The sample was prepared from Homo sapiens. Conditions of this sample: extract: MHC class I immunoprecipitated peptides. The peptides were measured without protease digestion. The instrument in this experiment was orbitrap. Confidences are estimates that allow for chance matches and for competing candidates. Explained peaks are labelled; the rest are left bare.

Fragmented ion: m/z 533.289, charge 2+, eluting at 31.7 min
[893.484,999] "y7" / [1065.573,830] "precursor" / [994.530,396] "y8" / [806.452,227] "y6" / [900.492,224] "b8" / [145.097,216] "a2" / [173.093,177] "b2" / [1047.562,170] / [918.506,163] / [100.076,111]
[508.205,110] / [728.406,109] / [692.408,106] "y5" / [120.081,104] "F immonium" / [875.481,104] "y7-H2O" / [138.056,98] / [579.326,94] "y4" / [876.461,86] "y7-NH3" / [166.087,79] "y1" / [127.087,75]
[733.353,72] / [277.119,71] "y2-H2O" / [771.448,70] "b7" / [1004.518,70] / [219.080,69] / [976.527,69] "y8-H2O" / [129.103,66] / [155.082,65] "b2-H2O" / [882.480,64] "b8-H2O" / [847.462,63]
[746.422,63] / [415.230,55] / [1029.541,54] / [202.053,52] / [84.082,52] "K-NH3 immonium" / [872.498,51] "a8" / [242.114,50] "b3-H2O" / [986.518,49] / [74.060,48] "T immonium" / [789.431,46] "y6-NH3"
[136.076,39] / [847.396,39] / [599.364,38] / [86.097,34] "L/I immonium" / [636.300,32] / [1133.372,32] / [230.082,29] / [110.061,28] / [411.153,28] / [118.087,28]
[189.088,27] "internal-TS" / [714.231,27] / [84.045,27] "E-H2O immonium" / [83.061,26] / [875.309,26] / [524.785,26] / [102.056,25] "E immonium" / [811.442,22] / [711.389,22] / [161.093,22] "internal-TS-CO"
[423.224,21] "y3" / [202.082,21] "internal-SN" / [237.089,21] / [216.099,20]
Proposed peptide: ATSNIRKEF
Assignment confidence: confident, 99%
Modified residues: none
Elemental formula: C46H76N14O15
Organism: Homo sapiens
Neutral mass: 1064.563 Da
Order not fixed by the main ion series: none